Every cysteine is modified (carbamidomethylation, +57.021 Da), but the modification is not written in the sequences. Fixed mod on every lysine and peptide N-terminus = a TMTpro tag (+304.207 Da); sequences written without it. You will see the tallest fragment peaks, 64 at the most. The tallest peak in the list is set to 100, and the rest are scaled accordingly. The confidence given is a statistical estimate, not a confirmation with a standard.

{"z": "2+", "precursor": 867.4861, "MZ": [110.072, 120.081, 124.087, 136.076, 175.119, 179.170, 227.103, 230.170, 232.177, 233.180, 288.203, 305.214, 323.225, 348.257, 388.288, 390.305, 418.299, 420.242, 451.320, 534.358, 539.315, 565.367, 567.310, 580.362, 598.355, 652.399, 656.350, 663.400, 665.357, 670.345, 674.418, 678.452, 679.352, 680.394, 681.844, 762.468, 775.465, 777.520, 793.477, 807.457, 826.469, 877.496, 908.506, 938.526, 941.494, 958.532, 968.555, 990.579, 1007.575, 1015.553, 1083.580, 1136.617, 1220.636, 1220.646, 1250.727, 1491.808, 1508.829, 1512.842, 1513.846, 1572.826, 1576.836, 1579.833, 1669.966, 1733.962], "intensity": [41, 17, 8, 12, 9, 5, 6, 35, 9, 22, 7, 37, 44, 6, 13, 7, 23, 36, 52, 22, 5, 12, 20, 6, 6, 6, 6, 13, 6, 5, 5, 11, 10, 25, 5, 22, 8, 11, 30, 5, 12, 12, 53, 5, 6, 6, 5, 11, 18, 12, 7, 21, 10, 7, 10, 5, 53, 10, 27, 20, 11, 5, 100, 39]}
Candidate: DFLLDVEM(+15.99)K
Posterior probability: 99%
Modifications: oxidation on M8
Calculated monoisotopic mass: 1732.9567 Da
From protein: Fibulin-2 (FBLN2, A0A9F5N5M3)
Protein positions: 1162-1170
Marked peaks: 120.081 [imm F], 305.214 [whole tag], 420.242 [b1+], 451.320 [y1+], 534.358 [y2-CH4SO+], 539.315 [a2+], 567.310 [b2+], 598.355 [y2+], 652.399 [a3+], 663.400 [y3-CH4SO+], 680.394 [b3+], 762.468 [y4-CH4SO+], 775.465 [b4-H2O+], 793.477 [b4+], 826.469 [y4+], 877.496 [y5-CH4SO+], 908.506 [b5+], 941.494 [y5+], 990.579 [y6-CH4SO+], 1007.575 [b6+], 1136.617 [b7+], 1250.727 [y8-CH4SO+], 1733.962 [precursor+]

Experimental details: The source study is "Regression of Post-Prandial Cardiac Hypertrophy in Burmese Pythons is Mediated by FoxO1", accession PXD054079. Sample from Python bivittatus. Sample conditions: material: heart ventricle tissue; mixed: pooled feeding timepoints (TMT multiplex). The digest was prepared with trypsin. Spectra from Q Exactive HF-X. These are deconvoluted peaks, so an ion of higher charge, the precursor included, can appear at its 1+ m/z.